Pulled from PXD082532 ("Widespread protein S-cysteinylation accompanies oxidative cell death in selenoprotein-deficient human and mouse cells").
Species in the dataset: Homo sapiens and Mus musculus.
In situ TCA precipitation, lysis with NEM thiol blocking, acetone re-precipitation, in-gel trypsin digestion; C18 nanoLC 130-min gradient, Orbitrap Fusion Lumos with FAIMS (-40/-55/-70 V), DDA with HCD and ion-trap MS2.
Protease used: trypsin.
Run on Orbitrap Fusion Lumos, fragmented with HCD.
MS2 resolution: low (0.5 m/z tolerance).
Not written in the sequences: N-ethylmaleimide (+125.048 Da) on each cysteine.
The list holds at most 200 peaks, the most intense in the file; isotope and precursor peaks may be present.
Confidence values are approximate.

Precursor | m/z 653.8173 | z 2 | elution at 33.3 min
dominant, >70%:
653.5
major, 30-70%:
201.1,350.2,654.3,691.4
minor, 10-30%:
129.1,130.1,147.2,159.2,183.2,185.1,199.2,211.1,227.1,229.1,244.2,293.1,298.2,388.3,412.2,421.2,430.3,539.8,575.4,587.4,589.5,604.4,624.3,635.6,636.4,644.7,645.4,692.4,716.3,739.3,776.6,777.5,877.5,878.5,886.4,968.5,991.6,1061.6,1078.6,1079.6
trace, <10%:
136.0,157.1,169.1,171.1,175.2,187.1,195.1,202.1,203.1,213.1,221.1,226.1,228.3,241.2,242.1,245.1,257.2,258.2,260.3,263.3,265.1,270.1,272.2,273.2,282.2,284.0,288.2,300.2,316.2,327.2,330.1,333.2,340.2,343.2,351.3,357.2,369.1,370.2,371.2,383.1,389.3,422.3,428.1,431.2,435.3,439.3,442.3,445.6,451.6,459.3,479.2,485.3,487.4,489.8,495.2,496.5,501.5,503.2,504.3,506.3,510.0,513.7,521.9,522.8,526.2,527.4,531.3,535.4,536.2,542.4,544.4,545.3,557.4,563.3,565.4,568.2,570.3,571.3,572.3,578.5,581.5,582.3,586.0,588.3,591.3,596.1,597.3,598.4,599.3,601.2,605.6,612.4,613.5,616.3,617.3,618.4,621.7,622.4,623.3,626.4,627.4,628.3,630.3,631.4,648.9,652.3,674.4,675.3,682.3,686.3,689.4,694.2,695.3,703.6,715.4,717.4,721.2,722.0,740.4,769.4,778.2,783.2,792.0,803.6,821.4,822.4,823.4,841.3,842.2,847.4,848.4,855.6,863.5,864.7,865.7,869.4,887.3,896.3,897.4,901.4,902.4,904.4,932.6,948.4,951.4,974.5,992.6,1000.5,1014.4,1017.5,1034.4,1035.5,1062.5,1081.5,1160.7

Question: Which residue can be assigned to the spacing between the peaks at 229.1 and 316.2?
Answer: A residue mass of 87.0, that of serine (S), matches the observed gap of 87.1.

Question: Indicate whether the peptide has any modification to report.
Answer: Yes. Modification list: acetylation on the N-terminus.

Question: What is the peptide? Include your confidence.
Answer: (ac)-DASNWSTDKLK 0.85

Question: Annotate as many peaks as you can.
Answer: y6 691.4; a2 201.1; p-H2O^2 644.7; y9 1078.6; b2 229.1; y7 877.5; y1 147.2; y8 991.6; a1 130.1; y1-H2O 129.1; b2-H2O 211.1; y7+i 878.5; y9+i 1079.6; b3-H2O 298.2; b4-H2O 412.2; y3 388.3; immonium W 159.2; y5 604.4; y6+i 692.4; y9^2 539.8; y10^2 575.4; b5 616.3; y8+i 992.6; y2 260.3; b3 316.2; a3 288.2; y3+i 389.3; b8-NH3 902.4; b5+i 617.3

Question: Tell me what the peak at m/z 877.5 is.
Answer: Identity of m/z 877.5: y7 - the last 7 residues (WSTDKLK), charge 1+.

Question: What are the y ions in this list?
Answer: y1, y2, y3, y5, y6, y7, y8, y9 and y10.